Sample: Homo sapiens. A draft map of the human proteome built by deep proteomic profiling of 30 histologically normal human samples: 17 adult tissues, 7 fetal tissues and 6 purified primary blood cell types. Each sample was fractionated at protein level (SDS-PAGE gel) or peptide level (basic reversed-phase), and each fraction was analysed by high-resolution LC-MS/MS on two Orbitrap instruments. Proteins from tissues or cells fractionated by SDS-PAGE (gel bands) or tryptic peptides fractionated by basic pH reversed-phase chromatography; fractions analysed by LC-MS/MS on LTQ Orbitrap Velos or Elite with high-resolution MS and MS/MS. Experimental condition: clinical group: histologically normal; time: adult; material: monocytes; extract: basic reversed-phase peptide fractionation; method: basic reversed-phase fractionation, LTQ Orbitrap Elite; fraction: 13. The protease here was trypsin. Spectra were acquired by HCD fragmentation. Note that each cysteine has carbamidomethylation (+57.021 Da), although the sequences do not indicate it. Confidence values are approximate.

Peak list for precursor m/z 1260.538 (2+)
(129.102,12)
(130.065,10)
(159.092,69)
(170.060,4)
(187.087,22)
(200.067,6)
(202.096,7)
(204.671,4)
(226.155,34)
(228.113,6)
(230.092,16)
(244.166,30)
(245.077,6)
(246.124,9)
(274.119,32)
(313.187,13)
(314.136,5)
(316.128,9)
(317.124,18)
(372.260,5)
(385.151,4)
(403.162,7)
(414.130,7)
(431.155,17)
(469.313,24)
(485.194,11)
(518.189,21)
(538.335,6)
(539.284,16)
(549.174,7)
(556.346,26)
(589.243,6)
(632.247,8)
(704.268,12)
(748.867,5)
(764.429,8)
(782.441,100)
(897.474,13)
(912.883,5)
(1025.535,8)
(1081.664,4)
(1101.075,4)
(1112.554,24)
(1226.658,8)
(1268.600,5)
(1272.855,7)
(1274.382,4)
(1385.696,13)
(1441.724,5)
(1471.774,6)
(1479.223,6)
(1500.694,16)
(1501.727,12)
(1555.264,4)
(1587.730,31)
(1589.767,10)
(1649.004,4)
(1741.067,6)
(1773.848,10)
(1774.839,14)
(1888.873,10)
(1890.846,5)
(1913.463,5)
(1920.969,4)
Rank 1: (carb)-WSWEDWSDCLSQDPESPKPK
Confidence: very strong
Mods: carbamylation on the N-terminus
Formula: C111H154N28O38S
Calculated mass: 2519.0700 Da
Source protein: Nuclear cap-binding protein subunit 1 (NCBP1, Q09161)
Protein positions: 428-447
Precursor neutral mass: 2519.061 Da
What each peak is:
(129.102,12) <y1-H2O>
(130.065,10) <unassigned>
(159.092,69) <imm. W>
(170.060,4) <unassigned>
(187.087,22) <unassigned>
(200.067,6) <unassigned>
(202.096,7) <a1>
(204.671,4) <unassigned>
(226.155,34) <y2-H2O>
(228.113,6) <unassigned>
(230.092,16) <b1>
(244.166,30) <y2>
(245.077,6) <internal ED>
(246.124,9) <internal SW-CO>
(274.119,32) <internal SW>
(313.187,13) <internal SPK>
(314.136,5) <internal PES>
(316.128,9) <internal WE>
(317.124,18) <b2>
(372.260,5) <y3>
(385.151,4) <internal SWE-H2O>
(403.162,7) <internal SWE>
(414.130,7) <unassigned>
(431.155,17) <internal WED>
(469.313,24) <y4>
(485.194,11) <b3-H2O>
(518.189,21) <internal SWED>
(538.335,6) <y5-H2O>
(539.284,16) <internal PESPK>
(549.174,7) <internal WSDC>
(556.346,26) <y5>
(589.243,6) <unassigned>
(632.247,8) <b4>
(704.268,12) <unassigned>
(748.867,5) <unassigned>
(764.429,8) <y7-H2O>
(782.441,100) <y7>
(897.474,13) <y8>
(912.883,5) <unassigned>
(1025.535,8) <y9>
(1081.664,4) <unassigned>
(1101.075,4) <unassigned>
(1112.554,24) <y10>
(1226.658,8) <unassigned>
(1268.600,5) <unassigned>
(1272.855,7) <unassigned>
(1274.382,4) <unassigned>
(1385.696,13) <unassigned>
(1441.724,5) <unassigned>
(1471.774,6) <unassigned>
(1479.223,6) <unassigned>
(1500.694,16) <y13>
(1501.727,12) <unassigned>
(1555.264,4) <unassigned>
(1587.730,31) <y14>
(1589.767,10) <unassigned>
(1649.004,4) <unassigned>
(1741.067,6) <unassigned>
(1773.848,10) <unassigned>
(1774.839,14) <unassigned>
(1888.873,10) <unassigned>
(1890.846,5) <unassigned>
(1913.463,5) <unassigned>
(1920.969,4) <unassigned>